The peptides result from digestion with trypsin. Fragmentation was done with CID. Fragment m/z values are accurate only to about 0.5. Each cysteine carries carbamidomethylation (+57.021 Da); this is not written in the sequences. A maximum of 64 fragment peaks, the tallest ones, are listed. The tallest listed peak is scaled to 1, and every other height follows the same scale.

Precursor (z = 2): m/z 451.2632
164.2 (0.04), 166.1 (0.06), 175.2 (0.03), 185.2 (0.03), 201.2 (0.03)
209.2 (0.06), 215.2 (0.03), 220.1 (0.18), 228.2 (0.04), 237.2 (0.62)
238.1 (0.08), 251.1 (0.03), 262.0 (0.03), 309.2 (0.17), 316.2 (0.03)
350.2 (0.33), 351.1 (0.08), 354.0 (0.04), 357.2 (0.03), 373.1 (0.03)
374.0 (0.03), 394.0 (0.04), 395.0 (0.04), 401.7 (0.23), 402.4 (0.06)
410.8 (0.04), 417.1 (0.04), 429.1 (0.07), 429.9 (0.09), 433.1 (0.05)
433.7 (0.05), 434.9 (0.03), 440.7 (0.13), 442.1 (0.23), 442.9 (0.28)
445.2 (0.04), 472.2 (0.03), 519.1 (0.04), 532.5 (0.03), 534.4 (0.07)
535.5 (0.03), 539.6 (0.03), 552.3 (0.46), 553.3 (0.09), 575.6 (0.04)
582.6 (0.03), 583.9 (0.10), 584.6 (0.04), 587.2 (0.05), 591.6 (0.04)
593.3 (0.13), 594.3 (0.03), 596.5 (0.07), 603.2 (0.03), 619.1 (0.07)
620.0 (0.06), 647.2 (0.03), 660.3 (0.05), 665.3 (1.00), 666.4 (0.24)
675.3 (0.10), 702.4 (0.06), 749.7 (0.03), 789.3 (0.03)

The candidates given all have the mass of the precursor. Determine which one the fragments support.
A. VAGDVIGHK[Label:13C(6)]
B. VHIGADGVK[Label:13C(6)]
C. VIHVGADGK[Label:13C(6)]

Best fit: B

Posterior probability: 0.99
Interpreted peaks: 209.2 (a2), 220.1 (b2-17), 237.2 (b2), 309.2 (y3), 350.2 (b3), 351.1 (b3 isotope), 401.7 (y8^2+), 442.1 (prec-18^2+), 552.3 (y6), 553.3 (y6 isotope), 593.3 (b6), 594.3 (b6 isotope), 665.3 (y7), 666.4 (y7 isotope)